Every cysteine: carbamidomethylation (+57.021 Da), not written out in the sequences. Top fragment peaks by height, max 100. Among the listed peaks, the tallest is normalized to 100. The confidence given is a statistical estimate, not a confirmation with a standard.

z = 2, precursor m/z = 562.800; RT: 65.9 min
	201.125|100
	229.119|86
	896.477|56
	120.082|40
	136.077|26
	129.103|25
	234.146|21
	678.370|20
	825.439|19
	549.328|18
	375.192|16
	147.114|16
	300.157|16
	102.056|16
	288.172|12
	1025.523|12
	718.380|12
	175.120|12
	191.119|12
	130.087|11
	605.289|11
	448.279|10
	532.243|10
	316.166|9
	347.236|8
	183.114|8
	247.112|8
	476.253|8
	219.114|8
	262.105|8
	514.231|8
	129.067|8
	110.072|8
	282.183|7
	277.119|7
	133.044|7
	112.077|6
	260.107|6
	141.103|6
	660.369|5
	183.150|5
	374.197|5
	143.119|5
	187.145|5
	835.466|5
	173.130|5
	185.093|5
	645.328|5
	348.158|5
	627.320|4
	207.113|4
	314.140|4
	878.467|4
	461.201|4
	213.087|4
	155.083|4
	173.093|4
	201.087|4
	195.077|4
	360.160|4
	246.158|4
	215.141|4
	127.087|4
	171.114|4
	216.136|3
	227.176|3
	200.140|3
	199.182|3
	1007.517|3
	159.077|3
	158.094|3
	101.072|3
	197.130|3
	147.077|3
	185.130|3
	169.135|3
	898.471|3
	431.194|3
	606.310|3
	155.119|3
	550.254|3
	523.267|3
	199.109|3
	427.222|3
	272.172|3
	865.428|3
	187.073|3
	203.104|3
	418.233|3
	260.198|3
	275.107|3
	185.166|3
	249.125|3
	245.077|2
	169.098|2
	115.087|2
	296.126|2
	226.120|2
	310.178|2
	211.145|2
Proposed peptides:
1) VEAFQ[Deamidated]TTISK: firm, 99%
Molecular formula: C50H81N11O18 | Monoisotopic mass: 1123.5761 Da | Explained intensity: 59% | Backbone bonds with an ion: 8 of 9 | Protein: Proteasome activator complex subunit 2 (PSME2, Q9UL46) | Location: 157-166 | Order taken from the database: T7-I8
Fragment ions:
102.056 → immonium E
120.082 → immonium F
129.103 → y1-H2O
130.087 → y1-NH3
147.114 → y1
173.093 → EA-CO internal
185.093 → TT-H2O internal
187.145 → TI-CO internal
191.119 → AF-CO internal
197.130 → TI-H2O internal
201.087 → EA internal
201.125 → a2
203.104 → TT internal
215.141 → TI internal
216.136 → y2-H2O
219.114 → AF internal
229.119 → b2
234.146 → y2
249.125 → FQ[Deamidated]-CO internal
277.119 → FQ[Deamidated] internal
300.157 → b3
348.158 → EAF internal
448.279 → y4
549.328 → y5
678.370 → y6
825.439 → y7
878.467 → y8-H2O
896.477 → y8
1007.517 → y9-H2O
1025.523 → y9

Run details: The sample comes from Homo sapiens. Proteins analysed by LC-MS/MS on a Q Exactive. Recorded for this sample: method: Q Exactive, LC-MS/MS. Proteins were cut into peptides with trypsin. MS2 fragmentation method: HCD.